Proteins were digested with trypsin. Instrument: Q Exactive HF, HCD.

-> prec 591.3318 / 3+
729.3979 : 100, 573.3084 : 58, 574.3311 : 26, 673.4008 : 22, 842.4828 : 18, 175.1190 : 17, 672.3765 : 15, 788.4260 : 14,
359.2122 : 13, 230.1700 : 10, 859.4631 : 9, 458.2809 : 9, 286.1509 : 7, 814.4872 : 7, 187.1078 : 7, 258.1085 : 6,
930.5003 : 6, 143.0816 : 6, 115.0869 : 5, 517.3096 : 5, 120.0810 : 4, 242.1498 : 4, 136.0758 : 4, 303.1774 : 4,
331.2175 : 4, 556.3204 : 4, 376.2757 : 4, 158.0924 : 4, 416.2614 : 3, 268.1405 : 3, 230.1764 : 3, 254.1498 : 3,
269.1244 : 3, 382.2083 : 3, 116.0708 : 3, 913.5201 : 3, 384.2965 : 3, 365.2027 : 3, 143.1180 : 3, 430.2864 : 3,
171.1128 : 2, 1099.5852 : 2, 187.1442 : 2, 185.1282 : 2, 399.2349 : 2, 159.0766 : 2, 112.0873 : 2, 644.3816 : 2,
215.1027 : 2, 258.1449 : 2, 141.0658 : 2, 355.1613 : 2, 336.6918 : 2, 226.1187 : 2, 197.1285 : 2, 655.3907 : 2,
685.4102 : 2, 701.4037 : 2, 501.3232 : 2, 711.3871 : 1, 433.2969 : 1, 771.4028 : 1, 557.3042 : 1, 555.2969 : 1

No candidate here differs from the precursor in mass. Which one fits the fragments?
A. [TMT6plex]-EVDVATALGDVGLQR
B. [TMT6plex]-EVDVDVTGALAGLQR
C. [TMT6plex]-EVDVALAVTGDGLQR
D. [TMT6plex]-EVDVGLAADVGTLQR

Selected: D, [TMT6plex]-EVDVGLAADVGTLQR.

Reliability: 99%
Marked peaks:
mz,ion
112.09,Imm-R-NH3
115.09,int AA-CO
141.07,int GT-H2O
143.08,int AA
143.12,int GL-CO
158.09,y1-NH3
159.08,int GT
171.11,int GL
175.12,y1
185.13,int LA
187.11,int VD-CO
215.10,int VD
230.17,intact tag
242.15,int LQ
258.11,int AAD
258.14,int VGT
286.15,y2-NH3
303.18,y2
331.22,a1
359.21,b1
399.23,y3-NH3
416.26,y3
430.29,a2
458.28,b2
517.31,y4
555.30,b3-H2O
556.32,y5-H2O
557.30,y5-NH3
573.31,b3
574.33,y5
644.38,a4
655.39,y6-H2O
672.38,b4
673.40,y6
701.40,a5
711.39,b5-H2O
729.40,b5
771.40,y7-NH3
788.43,y7
814.49,a6
842.48,b6
859.46,y8
913.52,b7
930.50,y9
1099.59,b9